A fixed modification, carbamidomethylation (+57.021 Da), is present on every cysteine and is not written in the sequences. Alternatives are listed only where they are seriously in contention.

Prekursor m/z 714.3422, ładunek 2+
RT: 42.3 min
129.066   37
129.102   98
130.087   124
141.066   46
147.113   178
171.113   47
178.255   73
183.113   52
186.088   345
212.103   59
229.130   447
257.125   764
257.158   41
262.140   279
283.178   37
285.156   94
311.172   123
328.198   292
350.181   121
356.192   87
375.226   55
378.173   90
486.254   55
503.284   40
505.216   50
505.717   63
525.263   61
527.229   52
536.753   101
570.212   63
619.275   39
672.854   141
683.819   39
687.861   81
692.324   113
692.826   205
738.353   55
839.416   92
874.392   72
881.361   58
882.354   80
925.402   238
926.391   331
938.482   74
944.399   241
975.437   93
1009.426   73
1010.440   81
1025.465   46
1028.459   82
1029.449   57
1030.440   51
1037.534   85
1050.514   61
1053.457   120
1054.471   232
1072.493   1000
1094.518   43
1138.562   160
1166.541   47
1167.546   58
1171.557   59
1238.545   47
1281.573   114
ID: AGGAVPTAYDQIDK and a sodium ion in place of a proton (+21.982 Da), position not fixed by the fragments
Confidence: fairly confident, 90%
Lower-ranked matches: nothing close
Neutral mass: 1426.670 Da
Assigned peaks:
129.066 → b2
129.102 → y1-H2O
130.087 → y1-NH3
147.113 → y1
171.113 → internal AV
186.088 → b3
229.130 → a4
257.125 → b4
262.140 → y2
285.156 → internal GGAV
328.198 → a5
356.192 → b5
375.226 → y3
486.254 → y4-NH3
503.284 → y4
536.753 → y9 2+
874.392 → y7
925.402 → b10
975.437 → y8
1025.465 → a11
1053.457 → b11
1054.471 → y9-H2O
1072.493 → y9
1166.541 → b12
1167.546 → b12 M+1
1171.557 → y10
1281.573 → b13

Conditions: The sample under study is from Moorella thermoacetica ATCC 39073. Protein digestion was performed with trypsin. The spectra come from Orbitrap Fusion Lumos, and fragmentation was by HCD.